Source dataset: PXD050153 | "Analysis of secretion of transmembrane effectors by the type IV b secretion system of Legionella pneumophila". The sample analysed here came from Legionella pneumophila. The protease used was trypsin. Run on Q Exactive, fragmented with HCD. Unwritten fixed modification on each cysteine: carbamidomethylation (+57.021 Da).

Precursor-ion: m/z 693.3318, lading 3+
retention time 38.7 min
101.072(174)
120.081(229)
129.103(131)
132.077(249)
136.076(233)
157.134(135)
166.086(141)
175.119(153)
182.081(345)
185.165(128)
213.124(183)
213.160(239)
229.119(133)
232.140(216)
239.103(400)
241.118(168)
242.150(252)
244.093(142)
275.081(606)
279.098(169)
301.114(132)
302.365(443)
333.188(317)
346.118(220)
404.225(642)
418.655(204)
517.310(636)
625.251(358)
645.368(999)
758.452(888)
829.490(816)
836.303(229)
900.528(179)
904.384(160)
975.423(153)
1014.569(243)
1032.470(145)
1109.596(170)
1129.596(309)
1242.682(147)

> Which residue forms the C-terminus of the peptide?
Residue: arginine (R).

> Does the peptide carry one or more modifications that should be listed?
Yes, it bears oxidation on M6.

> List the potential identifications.
NCASGM(+15.99)QALDNAAIQIATGR
Confidence: 99%

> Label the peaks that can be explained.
{"101.07": "imm. Q", "175.12": "y1+", "229.12": "int LD", "232.14": "y2+", "242.15": "int IQ", "275.08": "b2+", "301.11": "int DNA", "333.19": "y3+", "346.12": "b3+", "404.23": "y4+", "517.31": "y5+", "645.37": "y6+", "758.45": "y7+", "829.49": "y8+", "836.30": "b8+", "900.53": "y9+", "1014.57": "y10+", "1129.60": "y11+", "1242.68": "y12+"}

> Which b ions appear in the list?
b2, b3 and b8.

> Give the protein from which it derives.
Acetyl-CoA C-acetyltransferase (JBJ86_02875, A0AAN5PHP2), residues 94 to 113 (not unique: other genes encoding it, 5).

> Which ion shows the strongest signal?
Ion: y6+. m/z: 645.368. Corresponds to the last 6 residues (QIATGR), charge 1+.